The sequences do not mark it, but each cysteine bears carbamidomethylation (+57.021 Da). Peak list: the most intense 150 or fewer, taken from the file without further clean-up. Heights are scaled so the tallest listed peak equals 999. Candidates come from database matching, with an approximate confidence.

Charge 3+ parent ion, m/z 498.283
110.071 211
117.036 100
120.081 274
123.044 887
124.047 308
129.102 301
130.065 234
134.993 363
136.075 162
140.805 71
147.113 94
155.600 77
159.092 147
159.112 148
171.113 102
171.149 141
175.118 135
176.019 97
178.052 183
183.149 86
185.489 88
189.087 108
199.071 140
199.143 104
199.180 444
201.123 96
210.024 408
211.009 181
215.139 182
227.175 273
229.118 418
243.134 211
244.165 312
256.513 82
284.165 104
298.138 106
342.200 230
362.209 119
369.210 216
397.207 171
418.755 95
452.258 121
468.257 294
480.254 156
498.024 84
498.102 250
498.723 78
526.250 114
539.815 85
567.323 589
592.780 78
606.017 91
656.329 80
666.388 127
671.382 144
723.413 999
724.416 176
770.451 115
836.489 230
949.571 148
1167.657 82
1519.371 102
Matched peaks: 147.113 (y(1)+ +K); 244.165 (y(2)+ +P); 468.257 (y(4)+ +SH); 567.323 (y(5)+ +V); 284.165 (y(5)++); 666.388 (y(6)+ +V); 723.413 (y(7)+ +G); 362.209 (y(7)++); 836.489 (y(8)+ +I); 418.755 (y(8)++); 949.571 (y(9)+ +L); 539.815 (y(10)++ +E); 129.102 (y(1)-H2O+); 199.071 (b(2)-H2O+); 298.138 (b(3)-H2O+); 397.207 (b(4)-H2O+); 526.250 (b(5)-H2O+); 189.087 (a(2)+); 342.200 (int VEL); 110.071 (immonium H); 724.416 (y(7)+ 13C)
Candidates, best first:
1. ESVVELIGVVSHPK - 99%
Explained intensity: 38%; Bond coverage: 9 of 13

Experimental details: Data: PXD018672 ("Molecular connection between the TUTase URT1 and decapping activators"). The biological material was derived from Arabidopsis thaliana. Digestion was done with trypsin.